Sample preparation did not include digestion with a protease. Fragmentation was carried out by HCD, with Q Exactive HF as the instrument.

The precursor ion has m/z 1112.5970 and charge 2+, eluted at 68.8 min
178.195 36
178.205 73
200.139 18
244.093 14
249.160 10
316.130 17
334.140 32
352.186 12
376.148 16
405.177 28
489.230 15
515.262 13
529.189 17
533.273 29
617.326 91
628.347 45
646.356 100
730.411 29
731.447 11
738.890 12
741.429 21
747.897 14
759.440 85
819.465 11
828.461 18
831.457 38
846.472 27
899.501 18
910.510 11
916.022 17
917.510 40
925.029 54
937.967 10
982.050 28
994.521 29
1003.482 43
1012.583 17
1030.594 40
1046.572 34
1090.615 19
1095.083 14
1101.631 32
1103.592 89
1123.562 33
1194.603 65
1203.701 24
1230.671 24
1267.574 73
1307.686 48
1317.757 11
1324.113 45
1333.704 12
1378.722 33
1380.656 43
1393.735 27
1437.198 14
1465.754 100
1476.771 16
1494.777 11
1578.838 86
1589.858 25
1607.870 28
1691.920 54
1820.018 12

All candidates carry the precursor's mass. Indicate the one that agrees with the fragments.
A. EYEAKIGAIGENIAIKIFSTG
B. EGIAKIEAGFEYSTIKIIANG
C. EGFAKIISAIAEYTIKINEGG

C; EGFAKIISAIAEYTIKINEGG. Match counts for b and y ions: 0 for A, 0 for B and 32 for C.

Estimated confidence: 99%
Ion assignments:
ion	m/z
b6	646.356
y14	1465.754
y6	617.326
precursor-H2O^2+	1103.592
y15	1578.838
b7	759.440
y11	1194.603
y16	1691.920
b17^2+	925.029
y12	1307.686
b6-H2O	628.347
b10	1030.594
b9	917.510
y8	831.457
b19^2+	1046.572
y13	1378.722
y10	1123.562
b3	334.140
b11	1101.631
y7	730.411
b5	533.273
y9	994.521
b15	1607.870
b4	405.177
b18^2+	982.050
b13	1393.735
b8	846.472
b15-H2O	1589.858
b12	1230.671
b7-H2O	741.429
int(AK)	200.139
b8-H2O	828.461
b9-H2O	899.501
b3-H2O	316.130
b10-H2O	1012.583
b17-H2O^2+	916.022
y4	376.148
b14-H2O	1476.771
y5	489.230
b14^2+	747.897
y3-H2O	244.093
b5-H2O	515.262
b14-H2O^2+	738.890
y17	1820.018
a7	731.447
b14	1494.777
y17^2+	910.510